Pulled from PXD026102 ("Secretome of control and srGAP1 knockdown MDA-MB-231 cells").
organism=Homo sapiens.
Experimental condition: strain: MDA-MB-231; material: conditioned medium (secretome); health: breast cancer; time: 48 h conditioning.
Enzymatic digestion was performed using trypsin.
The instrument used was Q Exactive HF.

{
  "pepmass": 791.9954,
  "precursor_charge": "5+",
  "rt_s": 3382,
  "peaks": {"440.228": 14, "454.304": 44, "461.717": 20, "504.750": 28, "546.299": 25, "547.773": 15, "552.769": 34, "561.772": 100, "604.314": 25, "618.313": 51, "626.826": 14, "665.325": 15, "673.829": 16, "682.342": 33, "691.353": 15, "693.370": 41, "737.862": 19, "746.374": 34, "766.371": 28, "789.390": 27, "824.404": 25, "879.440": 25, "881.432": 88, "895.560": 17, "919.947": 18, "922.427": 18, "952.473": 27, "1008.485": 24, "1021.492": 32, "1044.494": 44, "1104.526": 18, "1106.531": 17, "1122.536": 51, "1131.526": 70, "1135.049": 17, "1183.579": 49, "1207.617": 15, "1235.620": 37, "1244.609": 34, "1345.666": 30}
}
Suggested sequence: SGLFHSHLENLQQVPTSELHEQVTLSYGMFENKR
Conf.: firm
Monoisotopic mass: 3954.9323 Da
Error: +2.1 ppm
Share of listed intensity explained: 81%
Cleavages seen: 18 of 33
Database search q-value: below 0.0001
Annotation: 561.772 b10²⁺, 881.432 y7, 1131.526 y9, 618.313 b11²⁺, 1122.536 b10, 1183.579 y20²⁺, 1044.494 y8, 693.370 y5, 1235.620 b11, 552.769 b10-H2O²⁺, 746.374 b13²⁺, 1244.609 y10, 682.342 b12²⁺, 1345.666 y11, 504.750 b9²⁺, 766.371 b7, 789.390 y20³⁺, 879.440 b8, 824.404 y6, 546.299 y4, 1008.485 b9, 737.862 b13-NH3²⁺, 919.947 y15²⁺, 1104.526 b10-H2O, 1135.049 y19²⁺, 673.829 b12-NH3²⁺, 665.325 int PTSELH, 1207.617 a11, 440.228 b8²⁺